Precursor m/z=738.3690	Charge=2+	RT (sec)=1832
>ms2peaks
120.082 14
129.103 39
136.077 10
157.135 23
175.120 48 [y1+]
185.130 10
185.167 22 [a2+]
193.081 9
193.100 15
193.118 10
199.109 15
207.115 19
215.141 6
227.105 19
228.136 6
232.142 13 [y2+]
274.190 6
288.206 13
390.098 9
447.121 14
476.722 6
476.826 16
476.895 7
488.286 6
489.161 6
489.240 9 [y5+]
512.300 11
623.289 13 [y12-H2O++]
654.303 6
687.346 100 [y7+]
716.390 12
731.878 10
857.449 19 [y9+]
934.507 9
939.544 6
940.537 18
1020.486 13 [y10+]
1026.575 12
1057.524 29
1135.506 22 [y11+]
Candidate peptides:
1. VLQDM[Dioxidation]GLPTGAEGR (highly likely)
Mods: dioxidation on M5; Mass error: +10.1 ppm; Bonds covered: 7 of 13; Source protein: Interleukin enhancer-binding factor 3 (ILF3, Q12906); Position in protein: 461-474; Observed mass: 1474.723 Da

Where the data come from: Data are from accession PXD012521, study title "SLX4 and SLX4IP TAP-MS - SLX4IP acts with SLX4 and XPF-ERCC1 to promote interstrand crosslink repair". Species of origin: Homo sapiens. Recorded for this sample: strain: HEK293T; material: cells; genotype: stable expression of C-terminal SFB-tagged SLX4IP; treatment: untreated; extract: tandem affinity purification (streptavidin and S-protein beads). Digestion enzyme: trypsin. The measurements used Q Exactive as the mass spectrometer and HCD for fragmentation.